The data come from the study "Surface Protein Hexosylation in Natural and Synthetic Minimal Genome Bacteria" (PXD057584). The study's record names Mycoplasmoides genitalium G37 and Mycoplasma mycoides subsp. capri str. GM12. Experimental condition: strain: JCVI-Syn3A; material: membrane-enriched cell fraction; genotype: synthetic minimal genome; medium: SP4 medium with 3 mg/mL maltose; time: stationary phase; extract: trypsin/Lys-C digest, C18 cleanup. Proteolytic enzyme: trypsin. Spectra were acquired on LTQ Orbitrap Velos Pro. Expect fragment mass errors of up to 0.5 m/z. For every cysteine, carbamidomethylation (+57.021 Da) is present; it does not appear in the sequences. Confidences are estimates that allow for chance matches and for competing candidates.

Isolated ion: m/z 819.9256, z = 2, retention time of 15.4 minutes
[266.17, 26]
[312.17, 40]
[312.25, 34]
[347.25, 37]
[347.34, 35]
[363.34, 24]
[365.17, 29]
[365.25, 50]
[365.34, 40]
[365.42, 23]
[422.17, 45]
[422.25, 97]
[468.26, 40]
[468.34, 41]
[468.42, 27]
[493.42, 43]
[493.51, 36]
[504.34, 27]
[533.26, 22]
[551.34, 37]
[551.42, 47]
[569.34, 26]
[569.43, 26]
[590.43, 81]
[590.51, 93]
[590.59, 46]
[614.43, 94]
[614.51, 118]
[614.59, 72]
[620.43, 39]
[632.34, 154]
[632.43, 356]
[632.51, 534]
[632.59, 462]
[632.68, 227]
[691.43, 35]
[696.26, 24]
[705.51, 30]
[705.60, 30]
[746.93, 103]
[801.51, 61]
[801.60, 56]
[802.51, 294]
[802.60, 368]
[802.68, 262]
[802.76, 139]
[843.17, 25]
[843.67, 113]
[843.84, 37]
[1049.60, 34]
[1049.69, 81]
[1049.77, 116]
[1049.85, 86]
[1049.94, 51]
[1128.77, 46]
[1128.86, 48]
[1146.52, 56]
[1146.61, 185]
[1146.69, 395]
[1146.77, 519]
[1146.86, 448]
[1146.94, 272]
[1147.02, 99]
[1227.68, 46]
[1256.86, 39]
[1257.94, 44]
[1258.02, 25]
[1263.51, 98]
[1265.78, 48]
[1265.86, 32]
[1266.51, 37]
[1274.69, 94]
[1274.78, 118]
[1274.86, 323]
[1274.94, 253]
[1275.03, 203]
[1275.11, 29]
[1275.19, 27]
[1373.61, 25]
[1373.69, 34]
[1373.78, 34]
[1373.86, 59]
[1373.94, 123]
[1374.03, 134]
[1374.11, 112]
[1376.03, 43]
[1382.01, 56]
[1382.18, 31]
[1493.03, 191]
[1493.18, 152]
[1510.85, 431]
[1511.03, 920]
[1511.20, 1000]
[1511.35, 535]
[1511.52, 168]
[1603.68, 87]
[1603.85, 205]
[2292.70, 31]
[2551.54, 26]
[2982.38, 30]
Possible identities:
* KHVKPTNEDSEGGIK (prob. 0.90)
Modified residues: none | Formula: C69H115N21O25 | Calculated mass: 1637.8373 Da | Error: -0.4 ppm | Intensity explained: 21% | Residues the ladder does not order: P5-E8, D9-E11, G12-I14
Ions assigned: 347.34 = b3-H2O, 365.34 = b3, 468.26 = b8 2+, 493.42 = b4, 590.43 = y6 or b5, 705.60 = y7, 1049.69 = y10 or b9, 1128.86 = y11-H2O, 1146.77 = y11, 1256.86 = y12-H2O, 1257.94 = y12-NH3, 1265.78 = b11, 1274.86 = y12, 1374.03 = y13, 1493.03 = b14, 1511.20 = y14